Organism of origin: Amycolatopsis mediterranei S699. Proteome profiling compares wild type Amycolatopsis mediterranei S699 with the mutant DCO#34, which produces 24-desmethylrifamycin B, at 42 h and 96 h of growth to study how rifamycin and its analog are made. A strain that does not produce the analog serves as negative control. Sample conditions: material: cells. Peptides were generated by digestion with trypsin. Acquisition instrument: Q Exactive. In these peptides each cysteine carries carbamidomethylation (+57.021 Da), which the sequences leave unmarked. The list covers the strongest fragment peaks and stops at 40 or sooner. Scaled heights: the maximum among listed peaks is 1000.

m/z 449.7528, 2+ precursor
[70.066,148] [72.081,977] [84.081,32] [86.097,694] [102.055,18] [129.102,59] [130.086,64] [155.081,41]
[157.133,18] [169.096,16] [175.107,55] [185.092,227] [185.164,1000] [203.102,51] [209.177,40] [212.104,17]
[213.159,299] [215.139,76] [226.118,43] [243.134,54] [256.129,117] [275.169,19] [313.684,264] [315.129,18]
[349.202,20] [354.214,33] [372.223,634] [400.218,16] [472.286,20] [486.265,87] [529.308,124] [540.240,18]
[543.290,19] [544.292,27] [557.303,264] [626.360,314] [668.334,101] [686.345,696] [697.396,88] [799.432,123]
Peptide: VLEANPGAK (99%)
Chemical formula: C39H67N11O13 | Calculated monoisotopic mass: 897.4920 Da | Error: -1.0 ppm | Explained intensity: 80% | Cleavages seen: 6 of 8 | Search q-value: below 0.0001 | Neutral mass: 897.491 Da | Stretches of unproven order: G7-K9
Assignments:
* 70.066 = Imm-P
* 72.081 = Imm-V
* 84.081 = Imm-K-NH3
* 86.097 = Imm-L/I
* 102.055 = Imm-E
* 129.102 = y1-H2O
* 130.086 = y1-NH3
* 155.081 = internal-PG
* 185.164 = a2
* 212.104 = internal-NP
* 213.159 = b2
* 215.139 = internal-LE-CO
* 226.118 = internal-PGA
* 243.134 = internal-LE
* 275.169 = y3
* 315.129 = internal-EAN
* 354.214 = y4-H2O
* 372.223 = y4
* 400.218 = y8++
* 486.265 = y5
* 557.303 = y6
* 668.334 = y7-H2O
* 686.345 = y7
* 799.432 = y8
Apparently also in the isolation window: TTAPGVTPR, charge 2, m/z 450.25; its peaks: b2 203.102, y4 472.286, y5 529.308, y6 626.360, y7 697.396